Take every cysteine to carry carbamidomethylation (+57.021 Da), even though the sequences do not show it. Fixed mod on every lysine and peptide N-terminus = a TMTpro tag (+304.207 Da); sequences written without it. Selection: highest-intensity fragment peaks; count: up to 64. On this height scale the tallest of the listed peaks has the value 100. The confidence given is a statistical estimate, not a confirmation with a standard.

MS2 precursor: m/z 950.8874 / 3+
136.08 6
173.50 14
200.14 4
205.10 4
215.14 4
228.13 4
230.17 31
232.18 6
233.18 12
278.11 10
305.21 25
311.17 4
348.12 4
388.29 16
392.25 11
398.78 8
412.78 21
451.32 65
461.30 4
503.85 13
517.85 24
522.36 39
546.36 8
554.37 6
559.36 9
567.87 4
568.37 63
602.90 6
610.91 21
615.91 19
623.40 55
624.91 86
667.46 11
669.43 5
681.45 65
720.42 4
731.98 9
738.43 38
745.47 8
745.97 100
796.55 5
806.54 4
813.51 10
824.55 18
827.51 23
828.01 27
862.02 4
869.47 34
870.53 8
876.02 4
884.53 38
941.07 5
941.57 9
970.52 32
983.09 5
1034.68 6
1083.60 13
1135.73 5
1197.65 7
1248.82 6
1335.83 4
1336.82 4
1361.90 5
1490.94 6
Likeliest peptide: SKPLTLLEYNLTMDTAK
Reliability: firm
Could also be: -
Calculated mass: 2849.6394 Da
Peak identities: 451.32 (y1); 522.36 (y2); 623.40 (y3); 738.43 (y4); 869.47 (y5); 970.52 (y6); 1083.60 (y7); 1197.65 (y8); 392.25 (b1); 824.55 (b2); 412.78 (b2(2+)); 461.30 (b3(2+)); 1034.68 (b4); 517.85 (b4(2+)); 1135.73 (b5); 568.37 (b5(2+)); 1248.82 (b6); 624.91 (b6(2+)); 1361.90 (b7); 681.45 (b7(2+)); 1490.94 (b8); 745.97 (b8(2+)); 827.51 (b9(2+)); 884.53 (b10(2+)); 941.07 (b11(2+)); 720.42 (y4-H2O); 806.54 (b2-H2O); 559.36 (b5-H2O(2+)); 615.91 (b6-H2O(2+)); 876.02 (b10-NH3(2+)); 983.09 (b12-NH3(2+)); 796.55 (a2); 200.14 (internal-NL-CO); 215.14 (internal-LT); 228.13 (internal-NL); 278.11 (internal-YN); 348.12 (internal-TMD); 136.08 (immonium Y); 305.21 (intact tag); 828.01 (b9(2+) 13C); 941.57 (b11(2+) 13C)

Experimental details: Organism: Rattus norvegicus. Conditions of this sample: material: whole brain. Protease used: trypsin. The measurements used Orbitrap Fusion as the mass spectrometer and HCD for fragmentation.